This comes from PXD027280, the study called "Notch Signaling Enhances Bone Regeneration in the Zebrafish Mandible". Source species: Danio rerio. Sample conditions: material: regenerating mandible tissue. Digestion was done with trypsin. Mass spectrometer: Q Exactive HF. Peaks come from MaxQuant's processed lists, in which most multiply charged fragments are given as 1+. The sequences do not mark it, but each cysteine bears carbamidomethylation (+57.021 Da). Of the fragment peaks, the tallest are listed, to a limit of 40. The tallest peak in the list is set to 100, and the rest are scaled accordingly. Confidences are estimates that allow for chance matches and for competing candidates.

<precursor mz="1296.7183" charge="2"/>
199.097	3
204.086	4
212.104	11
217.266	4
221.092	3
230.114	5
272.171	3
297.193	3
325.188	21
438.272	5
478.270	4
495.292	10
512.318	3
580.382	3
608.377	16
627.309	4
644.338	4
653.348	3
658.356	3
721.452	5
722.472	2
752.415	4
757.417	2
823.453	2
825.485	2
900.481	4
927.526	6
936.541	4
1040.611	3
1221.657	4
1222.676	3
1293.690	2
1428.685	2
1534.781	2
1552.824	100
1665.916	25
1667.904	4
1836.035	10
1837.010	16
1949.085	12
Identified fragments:
653.348	y5
752.415	y6
823.453	y7
936.541	y8
1221.657	y11
1552.824	y14
1665.916	y15
1836.035	y17
1949.085	y18
221.092	b2
644.338	b6
757.417	b7
927.526	b9
1040.611	b10
627.309	b6-NH3
212.104	int PN
325.188	int PNI
438.272	int PNIL
495.292	int PNILG
608.377	int PNILGI
Ranking:
- GYVPNILGIIPYAGIDLAVYETLK [0.90]
Molecular formula: C124H194N26O34; Share of listed intensity explained: 76%; Protein match: Mitochondrial adenyl nucleotide antiporter SLC25A24 (slc25a24, Q66L49); Residues: 347-370; Precursor neutral mass: 2591.422 Da; Residues whose order the peaks leave open: G1-Y2, V3-I6, G8-I9, P11-A13, G14-D16, Y20-K24